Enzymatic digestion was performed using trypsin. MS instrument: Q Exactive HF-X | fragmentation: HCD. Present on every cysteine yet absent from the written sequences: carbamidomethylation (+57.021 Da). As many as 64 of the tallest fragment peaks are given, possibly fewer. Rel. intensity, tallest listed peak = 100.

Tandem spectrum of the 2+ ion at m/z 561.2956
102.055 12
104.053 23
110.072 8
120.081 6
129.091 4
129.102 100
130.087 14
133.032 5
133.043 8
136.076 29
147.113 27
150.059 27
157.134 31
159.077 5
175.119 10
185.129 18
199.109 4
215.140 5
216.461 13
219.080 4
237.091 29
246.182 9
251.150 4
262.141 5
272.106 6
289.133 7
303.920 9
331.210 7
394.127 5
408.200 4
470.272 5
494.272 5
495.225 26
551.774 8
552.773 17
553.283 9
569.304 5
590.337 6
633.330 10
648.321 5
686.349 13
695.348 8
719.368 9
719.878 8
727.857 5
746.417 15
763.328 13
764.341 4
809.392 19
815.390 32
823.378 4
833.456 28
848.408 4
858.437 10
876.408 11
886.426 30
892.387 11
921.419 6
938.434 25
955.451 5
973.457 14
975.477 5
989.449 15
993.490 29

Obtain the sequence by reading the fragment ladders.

Neutral precursor mass: 1120.577 Da, from m/z 561.2956 at charge 2+.

Beginning at water plus a proton (19.018), read the y ions from the C-terminus:
y1 147.113: +128.095 = K
y2 246.182: +99.069 = V
y? 590.337: +344.155 = unidentified residues
y? 746.417: +156.080 = maybe G + V; order not shown
y? 833.456: +87.039 = S
y? 993.490: +160.034 = C(+57.02)
Whole peptide (MH+) minus the last y ion: 128.09 = K

b series from the N-terminal end, starting value H+ (1.007):
b2 289.133: +288.126 = maybe C(+57.02) + K; order not shown
b? 763.328: +474.195 = unidentified residues
b? 876.408: +113.080 = L/I
b? 975.477: +99.069 = V
Subtracting water and the last b ion from MH+: 128.10 = K

Joining the ladders at b 763.328 and y 590.337: 231.07 = maybe A + C(+57.02); order not shown

These singly charged ions give only part of the sequence: KCS<156.080><231.07>LVK. Leu and Ile weigh the same, so both are written L.

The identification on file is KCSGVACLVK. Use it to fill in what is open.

156.080: GV, 156.090 by calculation
231.07: AC(cam), 231.068 by calculation
The peptide's calculated mass is 1120.573 Da.

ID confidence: 99%
Fragment annotation:
- y1-H2O, 129.102
- y1-NH3, 130.087
- imm(C(cam)), 133.043
- y1, 147.113
- y2, 246.182
- b2-NH3, 272.106
- b2, 289.133
- y5, 590.337
- y7, 746.417
- b7, 763.328
- y8, 833.456
- a8, 848.408
- b8, 876.408
- b9, 975.477
- y9, 993.490
Further peaks fit a co-eluting peptide: RLAESEEASM/2 at m/z 561.76, with y1 150.059, y2 237.091, b4 470.272, b6 686.349, b7 815.390, b8 886.426, b9 973.457